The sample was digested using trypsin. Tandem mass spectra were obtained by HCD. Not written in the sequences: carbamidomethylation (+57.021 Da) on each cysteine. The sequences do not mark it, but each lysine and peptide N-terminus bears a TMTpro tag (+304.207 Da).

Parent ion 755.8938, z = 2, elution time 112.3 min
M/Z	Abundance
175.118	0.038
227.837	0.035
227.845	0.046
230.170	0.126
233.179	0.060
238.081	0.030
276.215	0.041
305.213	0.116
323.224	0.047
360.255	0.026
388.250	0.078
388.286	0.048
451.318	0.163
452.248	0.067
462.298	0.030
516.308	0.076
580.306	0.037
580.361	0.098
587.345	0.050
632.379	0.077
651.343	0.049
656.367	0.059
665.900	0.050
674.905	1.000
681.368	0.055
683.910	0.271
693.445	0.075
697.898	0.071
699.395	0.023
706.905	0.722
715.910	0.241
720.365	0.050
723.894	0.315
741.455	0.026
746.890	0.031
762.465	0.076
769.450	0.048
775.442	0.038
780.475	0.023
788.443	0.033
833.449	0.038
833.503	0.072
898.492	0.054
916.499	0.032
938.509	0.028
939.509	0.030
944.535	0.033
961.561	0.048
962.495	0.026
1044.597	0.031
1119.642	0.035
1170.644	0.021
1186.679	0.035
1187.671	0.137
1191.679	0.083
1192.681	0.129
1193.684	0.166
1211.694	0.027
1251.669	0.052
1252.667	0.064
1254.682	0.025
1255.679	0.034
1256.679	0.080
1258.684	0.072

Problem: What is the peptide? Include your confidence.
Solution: M[+15.9949]QAS[+79.9663]IEK, probability 0.99

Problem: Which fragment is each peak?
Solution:
ion	m/z
y1 +K	451.318
y2 +E	580.361
y3 +I	693.445
b1 +M[+15.9949]	452.248
b2 +Q	580.306
b3 +A	651.343
y4-H3PO4	762.465
y5-H3PO4	833.503
y6-H3PO4	961.561
b2-CH4SO	516.308
b3-CH4SO	587.345
b4-H3PO4	720.365
b5-H3PO4	833.449
b6-H3PO4	962.495
parent-H3PO4^2+	706.905
parent-CH4SO^2+	723.894
parent-H2O^2+	746.890
tag ion	305.213

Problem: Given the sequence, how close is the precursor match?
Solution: Taking 755.8952 as the calculated m/z, the error equals -1.9 ppm.

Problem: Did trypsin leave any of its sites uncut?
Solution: No.

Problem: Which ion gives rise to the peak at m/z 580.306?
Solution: You are looking at b2 at m/z 580.306, which corresponds to the first 2 residues (MQ), charge 1+.